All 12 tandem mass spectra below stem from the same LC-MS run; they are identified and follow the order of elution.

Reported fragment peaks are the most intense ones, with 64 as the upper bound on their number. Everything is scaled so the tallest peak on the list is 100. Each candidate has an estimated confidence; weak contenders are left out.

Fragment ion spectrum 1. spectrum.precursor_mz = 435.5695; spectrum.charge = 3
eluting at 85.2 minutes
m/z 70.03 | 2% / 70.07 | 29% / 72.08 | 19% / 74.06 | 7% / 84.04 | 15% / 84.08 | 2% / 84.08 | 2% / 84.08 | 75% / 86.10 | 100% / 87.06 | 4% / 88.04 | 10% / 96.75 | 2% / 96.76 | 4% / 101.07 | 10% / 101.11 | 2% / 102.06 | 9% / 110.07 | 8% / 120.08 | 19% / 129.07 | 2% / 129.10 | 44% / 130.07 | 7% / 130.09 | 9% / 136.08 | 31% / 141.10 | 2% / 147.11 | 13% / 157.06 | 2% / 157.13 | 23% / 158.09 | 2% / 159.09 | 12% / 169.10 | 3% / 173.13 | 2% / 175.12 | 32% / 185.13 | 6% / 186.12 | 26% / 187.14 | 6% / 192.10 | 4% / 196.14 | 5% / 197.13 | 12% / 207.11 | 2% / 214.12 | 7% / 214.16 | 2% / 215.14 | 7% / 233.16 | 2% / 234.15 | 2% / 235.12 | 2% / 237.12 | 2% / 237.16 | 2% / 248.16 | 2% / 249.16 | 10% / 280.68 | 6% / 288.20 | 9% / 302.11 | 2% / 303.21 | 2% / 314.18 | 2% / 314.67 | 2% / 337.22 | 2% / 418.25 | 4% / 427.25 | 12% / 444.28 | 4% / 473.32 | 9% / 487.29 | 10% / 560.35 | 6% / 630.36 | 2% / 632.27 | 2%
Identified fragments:
y(1): 175.12
y(2): 303.21
y(4): 473.32
y(4)++: 237.16
y(5): 560.35
y(5)++: 280.68
y(6)++: 337.22
b(5): 632.27
y(1)-NH3: 158.09
a(1): 101.11
immonium K-NH3: 84.08
immonium L/I: 86.10
immonium D: 88.04
immonium W: 159.09
Top candidate: KSDWDLSGIKR
Conf.: very high
Mass error: -1.4 ppm
Matched intensity: 39%
Cleavages seen: 5 of 10

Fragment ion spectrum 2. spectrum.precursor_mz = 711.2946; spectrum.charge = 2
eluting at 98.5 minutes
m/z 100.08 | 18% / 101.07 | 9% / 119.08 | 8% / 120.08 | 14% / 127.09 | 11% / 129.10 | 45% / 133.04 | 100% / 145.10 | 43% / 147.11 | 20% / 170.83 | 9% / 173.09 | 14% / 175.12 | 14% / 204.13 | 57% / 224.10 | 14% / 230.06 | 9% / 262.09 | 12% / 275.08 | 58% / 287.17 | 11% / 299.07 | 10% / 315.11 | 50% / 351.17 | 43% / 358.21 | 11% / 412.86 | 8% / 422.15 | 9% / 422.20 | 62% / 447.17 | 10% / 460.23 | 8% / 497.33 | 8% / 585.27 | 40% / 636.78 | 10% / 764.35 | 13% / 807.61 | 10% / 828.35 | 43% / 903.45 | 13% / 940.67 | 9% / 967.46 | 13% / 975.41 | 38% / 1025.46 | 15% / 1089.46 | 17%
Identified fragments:
y(1): 147.11
y(2): 204.13
y(3): 351.17
y(4): 422.20
y(5): 585.27
y(7): 828.35
y(8): 975.41
y(9): 1089.46
b(2): 173.09
b(4): 447.17
y(1)-H2O: 129.10
y(3)-CH4SO: 287.17
y(4)-CH4SO: 358.21
y(7)-CH4SO: 764.35
y(9)-CH4SO: 1025.46
b(3)-H2O: 315.11
a(2): 145.10
TC[Carbamidomethyl] internal: 262.09
C[Carbamidomethyl]N internal: 275.08
C[Carbamidomethyl]NF internal: 422.15
immonium Q: 101.07
immonium F: 120.08
immonium C(cam): 133.04
Top candidate: ATC[Carbamidomethyl]NFDQYAM[Oxidation]GK
Conf.: very high
Mass error: -0.3 ppm
Matched intensity: 81%
Cleavages seen: 9 of 11

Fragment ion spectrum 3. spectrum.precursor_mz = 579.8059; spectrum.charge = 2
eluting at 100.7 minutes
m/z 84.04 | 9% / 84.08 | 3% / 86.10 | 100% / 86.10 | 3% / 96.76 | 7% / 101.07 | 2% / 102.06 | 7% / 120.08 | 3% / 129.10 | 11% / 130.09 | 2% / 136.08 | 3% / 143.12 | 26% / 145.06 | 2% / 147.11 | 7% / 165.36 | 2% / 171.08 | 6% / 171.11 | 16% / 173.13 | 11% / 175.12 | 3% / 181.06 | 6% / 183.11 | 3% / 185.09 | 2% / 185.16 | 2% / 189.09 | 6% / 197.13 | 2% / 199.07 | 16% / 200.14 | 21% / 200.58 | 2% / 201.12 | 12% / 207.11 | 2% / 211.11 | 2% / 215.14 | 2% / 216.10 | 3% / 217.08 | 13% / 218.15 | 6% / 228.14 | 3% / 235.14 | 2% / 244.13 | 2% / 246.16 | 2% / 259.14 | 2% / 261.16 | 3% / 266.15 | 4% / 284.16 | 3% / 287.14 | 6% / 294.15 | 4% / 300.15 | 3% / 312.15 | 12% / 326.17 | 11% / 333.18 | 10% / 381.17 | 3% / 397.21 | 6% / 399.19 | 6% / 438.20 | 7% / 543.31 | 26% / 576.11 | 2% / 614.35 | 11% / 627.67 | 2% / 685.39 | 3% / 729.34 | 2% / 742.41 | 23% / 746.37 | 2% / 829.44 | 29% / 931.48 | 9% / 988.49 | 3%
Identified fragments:
y(1): 147.11
y(2): 218.15
y(3): 333.18
y(5): 543.31
y(6): 614.35
y(7): 685.39
y(8): 742.41
y(9): 829.44
b(2): 217.08
y(1)-H2O: 129.10
y(1)-NH3: 130.09
y(2)-H2O: 200.14
y(2)-NH3: 201.12
b(2)-H2O: 199.07
b(3)-H2O: 312.15
b(4)-H2O: 399.19
a(1): 102.06
a(2): 189.09
SG internal: 145.06
SGA internal: 216.10
SGAA internal: 287.14
LDA internal: 300.15
PLD internal: 326.17
APLD internal: 397.21
immonium E-H2O: 84.04
immonium K-NH3: 84.08
immonium L/I: 86.10
Top candidate: ESISGAAPLDAK
Conf.: very high
Mass error: +3.8 ppm
Matched intensity: 69%
Cleavages seen: 9 of 11

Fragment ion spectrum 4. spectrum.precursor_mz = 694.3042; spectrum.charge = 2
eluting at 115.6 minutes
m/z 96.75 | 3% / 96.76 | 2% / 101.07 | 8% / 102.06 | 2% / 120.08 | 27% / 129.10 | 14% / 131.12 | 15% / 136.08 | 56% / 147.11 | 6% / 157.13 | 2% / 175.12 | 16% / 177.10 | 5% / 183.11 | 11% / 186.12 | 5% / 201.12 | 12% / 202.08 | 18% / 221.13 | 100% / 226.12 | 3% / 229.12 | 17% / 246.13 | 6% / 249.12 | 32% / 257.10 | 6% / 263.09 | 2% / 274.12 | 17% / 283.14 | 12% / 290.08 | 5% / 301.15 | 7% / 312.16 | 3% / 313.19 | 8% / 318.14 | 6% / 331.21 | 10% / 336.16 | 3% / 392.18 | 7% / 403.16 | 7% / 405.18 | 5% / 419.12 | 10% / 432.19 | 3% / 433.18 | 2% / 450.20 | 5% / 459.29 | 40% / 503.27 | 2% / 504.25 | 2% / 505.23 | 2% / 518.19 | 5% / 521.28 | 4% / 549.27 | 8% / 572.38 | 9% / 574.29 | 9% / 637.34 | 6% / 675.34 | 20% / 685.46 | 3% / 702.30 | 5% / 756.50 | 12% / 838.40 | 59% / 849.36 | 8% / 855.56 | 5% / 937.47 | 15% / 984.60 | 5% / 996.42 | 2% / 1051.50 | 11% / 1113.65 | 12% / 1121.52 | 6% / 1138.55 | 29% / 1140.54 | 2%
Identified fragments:
y(2): 263.09
y(4): 505.23
y(7): 849.36
y(8): 996.42
b(2): 229.12
b(3): 392.18
a(2): 201.12
immonium Q: 101.07
immonium E: 102.06
immonium F: 120.08
immonium Y: 136.08
Top candidate: LDYFSEQNKDE
Conf.: very high
Mass error: -0.1 ppm
Matched intensity: 19%
Cleavages seen: 5 of 10
Probably mixed in: TFSNVYTNEGVR, 2+, precursor 693.84. Ions: y(1) 175.12, b(2) 249.12, y(3) 331.21, b(3) 336.16, b(4) 450.20, b(5) 549.27, y(5) 574.29, y(6) 675.34, y(7) 838.40, y(8) 937.47, y(10) 1138.55

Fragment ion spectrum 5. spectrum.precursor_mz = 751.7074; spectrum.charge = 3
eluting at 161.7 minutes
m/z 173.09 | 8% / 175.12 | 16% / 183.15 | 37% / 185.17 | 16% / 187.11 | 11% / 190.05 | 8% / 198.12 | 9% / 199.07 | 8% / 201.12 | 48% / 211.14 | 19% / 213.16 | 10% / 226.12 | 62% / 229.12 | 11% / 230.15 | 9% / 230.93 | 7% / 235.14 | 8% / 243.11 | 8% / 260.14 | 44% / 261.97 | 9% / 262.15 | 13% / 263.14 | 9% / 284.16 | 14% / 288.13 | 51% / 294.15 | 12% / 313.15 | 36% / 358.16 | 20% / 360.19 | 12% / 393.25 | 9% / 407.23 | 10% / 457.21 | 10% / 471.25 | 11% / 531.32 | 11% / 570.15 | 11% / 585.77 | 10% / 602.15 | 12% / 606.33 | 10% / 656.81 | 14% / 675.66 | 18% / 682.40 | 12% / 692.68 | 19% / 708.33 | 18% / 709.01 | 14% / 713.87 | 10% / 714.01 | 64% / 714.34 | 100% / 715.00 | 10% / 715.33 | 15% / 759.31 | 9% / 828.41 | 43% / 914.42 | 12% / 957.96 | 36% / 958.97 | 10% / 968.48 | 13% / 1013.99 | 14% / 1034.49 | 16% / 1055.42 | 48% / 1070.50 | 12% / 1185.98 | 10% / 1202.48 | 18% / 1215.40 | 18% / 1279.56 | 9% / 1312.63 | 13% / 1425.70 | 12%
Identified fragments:
y(2): 294.15
y(3): 407.23
y(5): 682.40
y(11): 1312.63
y(11)++: 656.81
y(12): 1425.70
y(17)++: 957.96
y(19)++: 1070.50
y(19)+++: 714.01
b(2): 211.14
b(8): 828.41
y(2)-CH4SO: 230.15
a(2): 183.15
y(19)+++ isotope: 714.34
Top candidate: LPQSSSEVIAQDNSDKFLM[Oxidation]K
Conf.: high
Mass error: +0.4 ppm
Matched intensity: 33%
Cleavages seen: 8 of 19

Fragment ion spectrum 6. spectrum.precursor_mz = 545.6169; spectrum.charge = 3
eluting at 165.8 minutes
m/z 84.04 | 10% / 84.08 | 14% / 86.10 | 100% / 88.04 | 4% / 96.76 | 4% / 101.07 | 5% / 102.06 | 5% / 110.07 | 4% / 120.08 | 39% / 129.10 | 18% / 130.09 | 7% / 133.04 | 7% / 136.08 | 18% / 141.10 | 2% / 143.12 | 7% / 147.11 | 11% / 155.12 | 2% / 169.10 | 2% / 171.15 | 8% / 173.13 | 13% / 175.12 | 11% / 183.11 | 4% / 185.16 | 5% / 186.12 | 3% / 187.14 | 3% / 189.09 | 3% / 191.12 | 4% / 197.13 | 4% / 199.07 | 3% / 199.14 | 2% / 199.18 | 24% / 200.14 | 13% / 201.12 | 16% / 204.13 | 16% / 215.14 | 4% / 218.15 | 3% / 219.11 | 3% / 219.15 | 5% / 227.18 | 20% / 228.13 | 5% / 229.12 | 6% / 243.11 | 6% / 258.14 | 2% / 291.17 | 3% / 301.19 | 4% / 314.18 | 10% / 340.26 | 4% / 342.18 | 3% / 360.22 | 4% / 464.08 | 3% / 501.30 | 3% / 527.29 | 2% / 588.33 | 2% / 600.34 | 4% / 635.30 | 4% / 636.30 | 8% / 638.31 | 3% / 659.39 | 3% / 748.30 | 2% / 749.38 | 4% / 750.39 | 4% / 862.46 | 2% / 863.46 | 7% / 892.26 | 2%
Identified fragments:
y(1): 147.11
y(5): 501.30
y(6): 588.33
b(2): 228.13
y(1)-H2O: 129.10
y(1)-NH3: 130.09
a(2): 200.14
ASV internal: 258.14
LLL internal: 340.26
immonium K-NH3: 84.08
immonium L/I: 86.10
immonium C(cam): 133.04
Top candidate: NLLLSC[Carbamidomethyl]ASSTSPASVK
Conf.: high
Mass error: -3.5 ppm
Matched intensity: 35%
Cleavages seen: 4 of 15

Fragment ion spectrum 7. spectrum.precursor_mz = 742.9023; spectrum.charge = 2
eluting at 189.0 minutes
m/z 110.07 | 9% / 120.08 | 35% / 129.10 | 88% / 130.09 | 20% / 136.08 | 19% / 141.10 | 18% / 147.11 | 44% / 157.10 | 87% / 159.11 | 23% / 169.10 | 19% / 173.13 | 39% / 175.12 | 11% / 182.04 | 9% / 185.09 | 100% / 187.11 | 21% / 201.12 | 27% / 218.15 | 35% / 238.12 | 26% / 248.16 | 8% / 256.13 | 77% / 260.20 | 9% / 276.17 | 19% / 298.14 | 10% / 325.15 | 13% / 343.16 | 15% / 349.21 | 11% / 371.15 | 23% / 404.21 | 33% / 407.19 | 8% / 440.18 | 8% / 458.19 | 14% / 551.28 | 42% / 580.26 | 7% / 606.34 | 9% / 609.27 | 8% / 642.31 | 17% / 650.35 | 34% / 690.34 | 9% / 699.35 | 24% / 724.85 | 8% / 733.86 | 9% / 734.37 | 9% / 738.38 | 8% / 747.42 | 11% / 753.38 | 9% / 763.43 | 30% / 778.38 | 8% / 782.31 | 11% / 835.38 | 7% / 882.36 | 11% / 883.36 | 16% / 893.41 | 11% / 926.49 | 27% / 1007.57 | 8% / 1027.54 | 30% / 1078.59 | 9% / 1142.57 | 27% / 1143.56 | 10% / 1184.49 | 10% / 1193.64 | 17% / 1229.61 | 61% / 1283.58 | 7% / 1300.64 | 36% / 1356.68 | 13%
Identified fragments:
y(1): 147.11
y(2): 260.20
y(7): 747.42
y(9): 1007.57
y(11): 1193.64
b(3): 407.19
b(6): 738.38
y(1)-H2O: 129.10
y(1)-NH3: 130.09
immonium F: 120.08
immonium Y: 136.08
Top candidate: KYDAFIASESLIK
Conf.: high
Mass error: -1.5 ppm
Matched intensity: 19%
Cleavages seen: 6 of 12
Probably mixed in: SPASDTYIVFGEAK, 2+, precursor 742.87. Ions: b(2) 185.09, y(2) 218.15, b(3) 256.13, b(4) 343.16, y(4) 404.21, b(5) 458.19, y(5) 551.28, y(6) 650.35, y(7) 763.43, b(8) 835.38, y(8) 926.49, y(9) 1027.54, y(10) 1142.57, y(11) 1229.61, y(12) 1300.64

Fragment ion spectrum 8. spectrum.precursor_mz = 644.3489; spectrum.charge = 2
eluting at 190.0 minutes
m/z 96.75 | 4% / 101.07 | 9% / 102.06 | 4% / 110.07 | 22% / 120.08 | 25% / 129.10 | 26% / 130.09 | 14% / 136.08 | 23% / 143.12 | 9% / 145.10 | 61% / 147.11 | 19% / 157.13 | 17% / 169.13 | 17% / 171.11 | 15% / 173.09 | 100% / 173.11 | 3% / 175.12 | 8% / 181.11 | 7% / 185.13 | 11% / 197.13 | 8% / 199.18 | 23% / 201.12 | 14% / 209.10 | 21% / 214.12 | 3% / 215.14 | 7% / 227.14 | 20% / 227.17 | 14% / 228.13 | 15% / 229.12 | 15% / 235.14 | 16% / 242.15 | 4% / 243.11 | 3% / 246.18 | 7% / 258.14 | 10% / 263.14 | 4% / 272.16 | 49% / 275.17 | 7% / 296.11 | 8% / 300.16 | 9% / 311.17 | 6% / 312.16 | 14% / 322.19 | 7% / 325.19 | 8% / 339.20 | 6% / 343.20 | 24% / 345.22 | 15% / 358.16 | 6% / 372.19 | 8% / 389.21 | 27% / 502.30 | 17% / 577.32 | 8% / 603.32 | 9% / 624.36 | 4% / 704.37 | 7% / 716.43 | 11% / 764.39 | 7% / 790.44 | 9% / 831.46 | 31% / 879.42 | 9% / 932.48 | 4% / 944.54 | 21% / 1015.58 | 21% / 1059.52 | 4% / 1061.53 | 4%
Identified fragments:
y(1): 175.12
y(3): 345.22
y(6): 603.32
y(7): 704.37
y(9): 932.48
y(10): 1061.53
b(2): 227.17
a(2): 199.18
immonium E: 102.06
Top candidate: LLEDITGNSLGR
Conf.: high
Mass error: +0.2 ppm
Matched intensity: 9%
Cleavages seen: 6 of 11

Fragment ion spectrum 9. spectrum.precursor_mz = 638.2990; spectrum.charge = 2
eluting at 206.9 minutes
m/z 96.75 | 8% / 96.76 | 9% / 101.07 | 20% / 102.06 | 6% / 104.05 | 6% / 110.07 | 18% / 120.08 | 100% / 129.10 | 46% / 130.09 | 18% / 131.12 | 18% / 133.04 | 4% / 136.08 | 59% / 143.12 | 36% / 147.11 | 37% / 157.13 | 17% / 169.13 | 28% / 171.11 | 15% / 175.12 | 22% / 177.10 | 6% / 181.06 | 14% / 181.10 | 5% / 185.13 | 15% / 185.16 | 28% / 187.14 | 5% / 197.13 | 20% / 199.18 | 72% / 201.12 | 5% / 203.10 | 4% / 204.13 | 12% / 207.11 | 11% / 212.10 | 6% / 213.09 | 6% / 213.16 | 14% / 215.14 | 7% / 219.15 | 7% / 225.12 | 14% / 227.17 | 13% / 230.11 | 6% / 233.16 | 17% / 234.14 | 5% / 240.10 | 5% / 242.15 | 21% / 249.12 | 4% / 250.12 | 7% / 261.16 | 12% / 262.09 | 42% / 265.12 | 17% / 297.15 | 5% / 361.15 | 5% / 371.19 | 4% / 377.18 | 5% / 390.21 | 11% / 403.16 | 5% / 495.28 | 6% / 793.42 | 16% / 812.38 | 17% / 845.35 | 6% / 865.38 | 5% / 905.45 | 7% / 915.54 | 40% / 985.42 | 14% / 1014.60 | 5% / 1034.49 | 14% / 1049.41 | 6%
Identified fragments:
y(1): 147.11
y(2): 234.14
y(7): 845.35
y(9): 1049.41
b(2): 227.17
y(1)-H2O: 129.10
y(1)-NH3: 130.09
y(9)-CH4SO: 985.42
a(2): 199.18
immonium M: 104.05
immonium F: 120.08
Top candidate: LIGM[Oxidation]DSDFFSK
Conf.: high
Mass error: -1.4 ppm
Matched intensity: 31%
Cleavages seen: 4 of 10

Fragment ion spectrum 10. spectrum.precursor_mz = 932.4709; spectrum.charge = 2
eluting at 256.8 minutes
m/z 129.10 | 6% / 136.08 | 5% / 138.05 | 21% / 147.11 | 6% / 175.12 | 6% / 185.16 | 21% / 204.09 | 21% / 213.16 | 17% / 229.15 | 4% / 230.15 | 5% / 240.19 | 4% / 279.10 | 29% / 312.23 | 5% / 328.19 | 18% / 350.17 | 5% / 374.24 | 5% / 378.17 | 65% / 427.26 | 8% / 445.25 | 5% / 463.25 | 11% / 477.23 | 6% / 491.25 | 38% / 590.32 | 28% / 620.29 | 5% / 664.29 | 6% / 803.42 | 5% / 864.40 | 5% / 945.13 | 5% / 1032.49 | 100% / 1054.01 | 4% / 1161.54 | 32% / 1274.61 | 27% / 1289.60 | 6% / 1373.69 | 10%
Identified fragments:
y(1): 175.12
y(6): 664.29
y(8): 864.40
y(10): 1032.49
y(11): 1161.54
y(12): 1274.61
y(13): 1373.69
b(2): 279.10
b(3): 378.17
b(4): 491.25
b(5): 590.32
a(3): 350.17
a(4): 463.25
VI-CO internal: 185.16
VI internal: 213.16
VIV internal: 312.23
DVI internal: 328.19
DVIV internal: 427.26
immonium Y: 136.08
Top candidate: YDVIVIEPASIGDETSR
Conf.: very high
Mass error: +0.6 ppm
Matched intensity: 80%
Cleavages seen: 9 of 16

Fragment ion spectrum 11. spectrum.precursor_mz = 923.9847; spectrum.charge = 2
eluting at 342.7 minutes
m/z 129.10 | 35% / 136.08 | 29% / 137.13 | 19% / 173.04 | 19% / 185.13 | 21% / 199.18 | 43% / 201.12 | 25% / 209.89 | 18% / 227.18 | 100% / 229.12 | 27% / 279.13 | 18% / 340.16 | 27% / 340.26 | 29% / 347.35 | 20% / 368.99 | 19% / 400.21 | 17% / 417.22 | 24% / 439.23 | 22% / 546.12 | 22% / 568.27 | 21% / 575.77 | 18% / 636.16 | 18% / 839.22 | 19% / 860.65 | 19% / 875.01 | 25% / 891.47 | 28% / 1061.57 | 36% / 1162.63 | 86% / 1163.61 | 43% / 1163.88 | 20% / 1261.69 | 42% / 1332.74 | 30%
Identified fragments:
y(3): 417.22
y(7): 891.47
y(9): 1061.57
y(10): 1162.63
y(11): 1261.69
y(12): 1332.74
b(2): 229.12
b(7)-H2O: 568.27
a(2): 201.12
Top candidate: VESAGAAVTGIDFVLQNR
Conf.: high
Mass error: -2.0 ppm
Matched intensity: 34%
Cleavages seen: 7 of 17

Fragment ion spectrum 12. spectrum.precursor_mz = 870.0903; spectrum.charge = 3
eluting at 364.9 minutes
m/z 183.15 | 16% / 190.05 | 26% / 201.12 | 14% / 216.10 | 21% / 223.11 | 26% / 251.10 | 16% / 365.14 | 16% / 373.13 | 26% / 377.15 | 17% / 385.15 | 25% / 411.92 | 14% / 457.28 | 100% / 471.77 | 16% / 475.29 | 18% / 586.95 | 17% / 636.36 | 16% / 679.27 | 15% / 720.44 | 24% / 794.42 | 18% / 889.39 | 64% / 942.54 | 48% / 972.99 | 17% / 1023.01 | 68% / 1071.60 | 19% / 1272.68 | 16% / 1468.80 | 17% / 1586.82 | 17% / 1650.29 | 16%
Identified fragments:
y(4): 457.28
y(9): 942.54
y(9)++: 471.77
y(10): 1071.60
y(12)++: 636.36
y(14): 1586.82
y(18)++: 1023.01
b(2): 251.10
b(3): 365.14
a(2): 223.11
SL internal: 201.12
Top candidate: YSNAQTEDLWESLEGATQKPVNK
Conf.: high
Mass error: +1.5 ppm
Matched intensity: 49%
Cleavages seen: 8 of 22

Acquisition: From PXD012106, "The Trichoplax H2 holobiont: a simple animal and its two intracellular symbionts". In terms of species, the sample is from Trichoplax sp. H2. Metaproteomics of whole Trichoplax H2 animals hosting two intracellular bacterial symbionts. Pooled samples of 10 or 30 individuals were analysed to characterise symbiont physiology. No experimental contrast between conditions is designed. The sample: material: whole animals. Digestion enzyme: trypsin. Instrument: Q Exactive; fragmentation: HCD.